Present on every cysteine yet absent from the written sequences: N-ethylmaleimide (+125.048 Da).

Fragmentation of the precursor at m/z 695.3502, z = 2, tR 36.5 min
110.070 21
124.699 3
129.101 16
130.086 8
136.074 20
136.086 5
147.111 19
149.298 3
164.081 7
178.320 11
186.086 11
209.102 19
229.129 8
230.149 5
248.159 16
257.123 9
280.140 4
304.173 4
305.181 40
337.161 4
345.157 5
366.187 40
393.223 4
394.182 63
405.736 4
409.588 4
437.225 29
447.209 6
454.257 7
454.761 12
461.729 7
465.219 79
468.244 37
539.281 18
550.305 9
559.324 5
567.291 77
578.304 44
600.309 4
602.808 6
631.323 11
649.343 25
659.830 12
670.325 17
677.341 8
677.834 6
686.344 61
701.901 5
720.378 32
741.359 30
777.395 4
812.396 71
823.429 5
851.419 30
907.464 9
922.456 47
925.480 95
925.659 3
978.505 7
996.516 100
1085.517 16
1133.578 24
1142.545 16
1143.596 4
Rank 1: AGGAHAIAAMAYGTK
Match confidence: near certain
Calculated monoisotopic mass: 1388.6871 Da
Share of listed intensity explained: 92%
Bonds covered: 14 of 14
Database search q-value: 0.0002
Neutral mass: 1388.686 Da
Stretches of unproven order: none
Assignments: y1 at 147.111, y2 at 248.159, y3 at 305.181, y4 at 468.244, y5 at 539.281, y6 at 670.325, y7 at 741.359, y8 at 812.396, y9 at 925.480, y10 at 996.516, y11 at 1133.578, y11(2+) at 567.291, y12(2+) at 602.808, y13(2+) at 631.323, y14(2+) at 659.830, b3 at 186.086, b4 at 257.123, b5 at 394.182, b6 at 465.219, b7 at 578.304, b8 at 649.343, b9 at 720.378, b10 at 851.419, b11 at 922.456, b11(2+) at 461.729, b12 at 1085.517, b13 at 1142.545, y1-H2O at 129.101, y1-NH3 at 130.086, y2-H2O at 230.149, y9-H2O at 907.464, y10-H2O at 978.505, b6-H2O at 447.209, a4 at 229.129, a5 at 366.187, a6 at 437.225, a7 at 550.305, precursor-H2O(2+) at 686.344, int. AH at 209.102, int. AHA at 280.140, int. GAHA at 337.161, int. AAMA at 345.157, int. AHAI at 393.223, Imm-H at 110.070, Imm-Y at 136.074

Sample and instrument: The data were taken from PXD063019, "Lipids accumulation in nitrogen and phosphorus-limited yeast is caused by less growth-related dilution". Species listed for the study: Yarrowia lipolytica and Rhodotorula toruloides. The sample: strain: IFO0880; material: cells; method: label-free data-dependent acquisition, Orbitrap Fusion Lumos. The digest was prepared with trypsin. Fragmentation was carried out by HCD.